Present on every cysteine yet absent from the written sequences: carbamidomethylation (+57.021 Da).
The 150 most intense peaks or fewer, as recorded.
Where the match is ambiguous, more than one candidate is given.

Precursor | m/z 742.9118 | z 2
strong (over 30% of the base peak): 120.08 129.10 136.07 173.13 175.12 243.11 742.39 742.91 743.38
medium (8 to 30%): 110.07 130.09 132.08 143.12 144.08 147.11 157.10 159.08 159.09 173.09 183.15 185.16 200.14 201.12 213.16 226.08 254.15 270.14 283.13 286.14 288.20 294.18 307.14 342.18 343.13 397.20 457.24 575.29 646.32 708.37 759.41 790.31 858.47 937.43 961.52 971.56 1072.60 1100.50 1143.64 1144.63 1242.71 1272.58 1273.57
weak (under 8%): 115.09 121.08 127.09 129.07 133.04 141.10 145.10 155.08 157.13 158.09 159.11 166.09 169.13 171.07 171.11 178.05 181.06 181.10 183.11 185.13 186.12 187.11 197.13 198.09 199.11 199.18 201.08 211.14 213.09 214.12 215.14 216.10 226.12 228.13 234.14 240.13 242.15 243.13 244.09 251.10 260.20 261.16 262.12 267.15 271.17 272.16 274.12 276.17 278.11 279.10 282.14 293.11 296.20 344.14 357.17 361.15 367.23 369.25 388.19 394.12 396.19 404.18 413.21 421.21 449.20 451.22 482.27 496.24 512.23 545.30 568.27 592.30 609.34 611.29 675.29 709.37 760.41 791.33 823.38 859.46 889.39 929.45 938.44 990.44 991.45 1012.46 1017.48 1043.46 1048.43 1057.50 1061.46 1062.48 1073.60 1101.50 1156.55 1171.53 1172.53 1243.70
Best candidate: NQVATLVLAGGQGTR
How sure: 99%
Other possibilities: none found
Mods: none; Formula: C62H109N21O21; Calculated monoisotopic mass: 1483.8107 Da; Precursor error: -1.1 ppm; Protein match: UDP-N-acetylglucosamine diphosphorylase (PHATRDRAFT_54703, B7G2T1); Neutral mass: 1483.809 Da; Residues the ladder does not order: N1-Q2, G10-T14
Peaks accounted for:
158.09 y1-NH3
175.12 y1
226.08 b2-NH3
242.15 internal-LAG
243.11 b2
254.15 internal-VAT-H2O
272.16 internal-VAT
342.18 b3
396.19 b4-NH3
413.21 b4
575.29 y6
609.34 b6-H2O
646.32 y7
742.91 precursor(2+)
759.41 y8
760.41 y8 iso1
858.47 y9
971.56 y10
1072.60 y11
1073.60 y11 iso1
1143.64 y12
1242.71 y13
Another precursor seems to contribute: IVTAYNDYAGEIR (2+), giving b2 213.16, y2 288.20, y5 545.30, y6 708.37, y7 823.38, y8 937.43, y9 1100.50, y10 1171.53, y11 1272.58

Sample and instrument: Taxonomy: Phaeodactylum tricornutum. Experimental condition: material: cells. The peptides come from proteins digested with trypsin. The instrument in this experiment was Q Exactive Plus.